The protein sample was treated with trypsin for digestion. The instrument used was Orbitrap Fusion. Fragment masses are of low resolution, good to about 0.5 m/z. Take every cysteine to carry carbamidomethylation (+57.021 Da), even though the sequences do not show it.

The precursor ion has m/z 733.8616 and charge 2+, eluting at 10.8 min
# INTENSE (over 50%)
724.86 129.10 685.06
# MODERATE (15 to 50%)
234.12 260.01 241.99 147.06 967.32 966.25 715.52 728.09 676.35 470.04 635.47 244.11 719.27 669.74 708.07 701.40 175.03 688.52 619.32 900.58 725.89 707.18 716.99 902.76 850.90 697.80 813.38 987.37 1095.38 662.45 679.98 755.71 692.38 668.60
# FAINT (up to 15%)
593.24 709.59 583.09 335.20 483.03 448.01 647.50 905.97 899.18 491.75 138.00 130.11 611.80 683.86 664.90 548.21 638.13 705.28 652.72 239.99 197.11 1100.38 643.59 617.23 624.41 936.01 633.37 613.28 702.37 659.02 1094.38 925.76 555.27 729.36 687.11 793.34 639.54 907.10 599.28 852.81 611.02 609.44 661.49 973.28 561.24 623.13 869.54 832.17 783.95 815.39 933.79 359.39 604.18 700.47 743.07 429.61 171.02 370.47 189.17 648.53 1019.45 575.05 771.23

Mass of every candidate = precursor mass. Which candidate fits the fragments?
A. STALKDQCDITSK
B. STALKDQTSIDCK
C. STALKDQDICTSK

Candidate A, STALKDQCDITSK. Matched b and y ion counts: 14 for A, 9 for B and 12 for C.

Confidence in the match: 0.99
Identified fragments:
  724.86 precursor-H2O++
  129.10 y1-H2O
  234.12 y2
  260.01 b3
  241.99 b3-H2O
  147.06 y1
  966.25 y8
  335.20 y3
  448.01 y4
  1094.38 y9
  599.28 b6-NH3
  171.02 b2-H2O
  189.17 b2
  1019.45 b9